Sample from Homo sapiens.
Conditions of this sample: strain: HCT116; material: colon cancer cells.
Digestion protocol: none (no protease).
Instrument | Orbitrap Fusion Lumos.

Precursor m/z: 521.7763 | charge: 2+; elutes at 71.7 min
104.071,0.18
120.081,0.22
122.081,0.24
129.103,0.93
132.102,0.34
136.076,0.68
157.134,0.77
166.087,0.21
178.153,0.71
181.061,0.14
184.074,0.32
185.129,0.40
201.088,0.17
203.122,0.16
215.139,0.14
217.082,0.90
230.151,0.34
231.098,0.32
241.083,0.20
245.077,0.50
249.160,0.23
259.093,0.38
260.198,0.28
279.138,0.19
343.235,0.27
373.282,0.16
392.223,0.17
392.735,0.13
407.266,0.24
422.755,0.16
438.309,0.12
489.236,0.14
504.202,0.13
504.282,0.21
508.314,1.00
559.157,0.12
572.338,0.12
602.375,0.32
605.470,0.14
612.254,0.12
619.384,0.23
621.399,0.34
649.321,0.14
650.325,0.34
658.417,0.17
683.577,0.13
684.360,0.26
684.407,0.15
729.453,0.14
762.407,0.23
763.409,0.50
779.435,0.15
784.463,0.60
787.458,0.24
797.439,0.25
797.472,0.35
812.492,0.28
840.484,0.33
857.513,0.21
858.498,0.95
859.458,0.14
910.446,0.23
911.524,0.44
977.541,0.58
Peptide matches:
1. EEYITKLF: firm, 99%
Mods: none
Calculated mass: 1041.5383 Da
Share of listed intensity explained: 24%
Bonds covered: 5 of 7
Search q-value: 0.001
Taxon: Homo sapiens
Ion assignments: imm. F at 120.081, imm. Y at 136.076, y1 at 166.087, a2 at 231.098, b2-H2O at 241.083, b2 at 259.093, ITK internal at 343.235, y6²⁺ at 392.735, y3 at 407.266, y4 at 508.314, y5 at 621.399, y6 at 784.463, b7-H2O at 859.458